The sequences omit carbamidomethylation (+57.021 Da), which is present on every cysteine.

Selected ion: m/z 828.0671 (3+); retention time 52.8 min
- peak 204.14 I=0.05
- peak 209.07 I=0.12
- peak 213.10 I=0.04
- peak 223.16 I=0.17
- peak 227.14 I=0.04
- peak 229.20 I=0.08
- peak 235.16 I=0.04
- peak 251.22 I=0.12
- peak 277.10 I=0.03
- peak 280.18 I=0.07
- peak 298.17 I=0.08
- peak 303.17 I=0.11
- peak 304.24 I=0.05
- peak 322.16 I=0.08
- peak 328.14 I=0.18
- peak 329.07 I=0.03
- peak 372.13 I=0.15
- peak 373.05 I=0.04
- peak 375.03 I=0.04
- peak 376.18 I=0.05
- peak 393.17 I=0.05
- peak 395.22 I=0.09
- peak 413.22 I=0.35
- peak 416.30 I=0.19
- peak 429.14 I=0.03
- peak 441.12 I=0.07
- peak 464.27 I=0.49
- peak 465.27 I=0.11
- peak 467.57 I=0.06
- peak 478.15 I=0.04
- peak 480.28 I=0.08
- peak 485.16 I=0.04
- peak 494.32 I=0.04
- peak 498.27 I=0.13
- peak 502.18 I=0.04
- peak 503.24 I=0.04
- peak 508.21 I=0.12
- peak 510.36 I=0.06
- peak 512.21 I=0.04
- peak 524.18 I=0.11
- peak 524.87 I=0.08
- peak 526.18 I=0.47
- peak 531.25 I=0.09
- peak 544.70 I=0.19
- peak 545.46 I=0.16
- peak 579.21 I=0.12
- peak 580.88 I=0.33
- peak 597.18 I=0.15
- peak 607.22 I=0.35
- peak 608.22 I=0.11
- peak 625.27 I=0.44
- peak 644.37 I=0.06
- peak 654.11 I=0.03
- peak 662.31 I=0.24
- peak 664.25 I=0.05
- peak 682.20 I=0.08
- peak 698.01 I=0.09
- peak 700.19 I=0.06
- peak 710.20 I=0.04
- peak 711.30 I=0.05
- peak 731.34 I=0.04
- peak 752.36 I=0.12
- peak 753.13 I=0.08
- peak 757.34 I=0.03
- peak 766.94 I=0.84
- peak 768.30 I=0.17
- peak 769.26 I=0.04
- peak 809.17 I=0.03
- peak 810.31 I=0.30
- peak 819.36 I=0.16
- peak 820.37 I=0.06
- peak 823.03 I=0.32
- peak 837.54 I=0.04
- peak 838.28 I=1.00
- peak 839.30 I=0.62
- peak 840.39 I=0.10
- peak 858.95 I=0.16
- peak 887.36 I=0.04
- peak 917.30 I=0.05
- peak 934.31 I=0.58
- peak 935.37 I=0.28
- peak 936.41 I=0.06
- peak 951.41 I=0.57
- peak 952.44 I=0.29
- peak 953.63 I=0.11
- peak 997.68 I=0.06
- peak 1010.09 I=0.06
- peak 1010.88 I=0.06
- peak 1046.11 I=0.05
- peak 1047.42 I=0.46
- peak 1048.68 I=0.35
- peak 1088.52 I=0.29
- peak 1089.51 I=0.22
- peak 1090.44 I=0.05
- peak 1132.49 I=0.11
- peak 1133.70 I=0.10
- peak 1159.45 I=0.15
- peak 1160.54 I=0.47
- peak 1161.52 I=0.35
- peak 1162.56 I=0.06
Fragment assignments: 393.17 is y3, 464.27 is y4, 579.21 is y5, 710.20 is y6, 838.28 is y8, 951.41 is y9, 1088.52 is y10, 544.70 is y10(2+), 1159.45 is y11, 478.15 is b4, 607.22 is b5, 819.36 is b7, 934.31 is b8, 1047.42 is b9, 524.18 is b9(2+), 1160.54 is b10, 698.01 is b12(2+), 823.03 is b14(2+), 1010.09 is b18(2+), 376.18 is y3-NH3, 227.14 is b2-NH3, 917.30 is b8-NH3, 303.17 is a3, 1132.49 is a10, 662.31 is b11(2+) or y12(2+), 465.27 is y4 M+1, 608.22 is b5 M+1, 839.30 is y8 M+1, 935.37 is b8 M+1, 1089.51 is y10 M+1, 1161.52 is b10 M+1
First choice: RSSFEPDDLIYAHIAGMDAFAR
Confidence in the match: 0.99
PTMs: none
Theoretical neutral mass: 2481.1747 Da
Precursor error: +1.9 ppm
Explained intensity: 49%
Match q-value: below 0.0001
From protein: Xylose isomerase (xylA, P0CI80)
Taxon: Bacillus subtilis
Neutral mass: 2481.179 Da
Order not shown by the fragments: R1-F4, P6-D7, A15-G16, F20-R22

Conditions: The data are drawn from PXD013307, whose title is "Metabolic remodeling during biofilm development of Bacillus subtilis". The biological material was derived from Bacillus subtilis subsp. subtilis NCIB 3610 = ATCC 6051 = DSM 10. Enzyme used for proteolysis: trypsin. Fragmentation type: HCD. MS2 resolution: low (0.5 m/z tolerance).